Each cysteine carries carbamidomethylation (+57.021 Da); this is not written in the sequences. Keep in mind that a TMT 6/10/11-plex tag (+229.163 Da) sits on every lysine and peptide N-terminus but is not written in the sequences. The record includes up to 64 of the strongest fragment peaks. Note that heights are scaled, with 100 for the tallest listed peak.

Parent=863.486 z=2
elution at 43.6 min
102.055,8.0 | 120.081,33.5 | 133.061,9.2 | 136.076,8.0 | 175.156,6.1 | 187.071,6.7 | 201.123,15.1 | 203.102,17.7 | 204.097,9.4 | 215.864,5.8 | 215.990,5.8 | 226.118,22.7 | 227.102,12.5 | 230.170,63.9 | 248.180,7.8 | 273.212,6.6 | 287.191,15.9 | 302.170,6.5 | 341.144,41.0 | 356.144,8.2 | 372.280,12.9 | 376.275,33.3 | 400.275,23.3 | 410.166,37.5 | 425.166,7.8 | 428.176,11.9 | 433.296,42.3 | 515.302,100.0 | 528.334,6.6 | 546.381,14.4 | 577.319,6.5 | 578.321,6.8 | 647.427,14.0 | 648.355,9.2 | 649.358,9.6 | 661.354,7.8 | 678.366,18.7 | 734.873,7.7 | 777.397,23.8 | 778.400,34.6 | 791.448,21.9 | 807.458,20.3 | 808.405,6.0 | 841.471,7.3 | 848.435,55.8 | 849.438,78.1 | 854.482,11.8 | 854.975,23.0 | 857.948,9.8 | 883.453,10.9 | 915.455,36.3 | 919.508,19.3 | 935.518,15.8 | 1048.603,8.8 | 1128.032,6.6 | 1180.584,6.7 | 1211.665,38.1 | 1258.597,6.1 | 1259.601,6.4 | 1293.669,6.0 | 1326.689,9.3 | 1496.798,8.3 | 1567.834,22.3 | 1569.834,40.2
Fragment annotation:
- 376.275: y1+ +K
- 433.296: y2+ +G
- 546.381: y3+ +L
- 647.427: y4+ +T
- 807.458: y5+ +C
- 935.518: y6+ +Q
- 1048.603: y7+ +L
- 1211.665: y8+ +Y
- 1326.689: y9+ +D
- 287.191: b1+ +G
- 400.275: b2+ +I
- 515.302: b3+ +D
- 678.366: b4+ +Y
- 791.448: b5+ +L
- 919.508: b6+ +Q
- 1180.584: b8+ +CT
- 1293.669: b9+ +L
- 372.280: a2+
- 854.482: prec-H2O++
- 854.975: prec-NH3++
- 136.076: imm. Y
- 230.170: whole tag
Possible peptides:
1) GIDYLQCTLGK [secure]
Formula: C71[13C]8H130N16[15N]2O22S; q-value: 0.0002; Protein: NAD(P)-dependent oxidoreductase (DQK91_14375, A0A6P1ZEQ8); Neutral mass: 1724.957 Da; Residues whose order the peaks leave open: none

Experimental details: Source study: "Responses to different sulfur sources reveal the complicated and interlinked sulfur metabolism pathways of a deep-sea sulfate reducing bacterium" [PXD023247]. Sample: Oceanidesulfovibrio marinus. Experimental condition: run type: fraction series; strain: CS1; material: cells. Proteolysis: trypsin. Recorded with HCD fragmentation (instrument: Q Exactive Plus).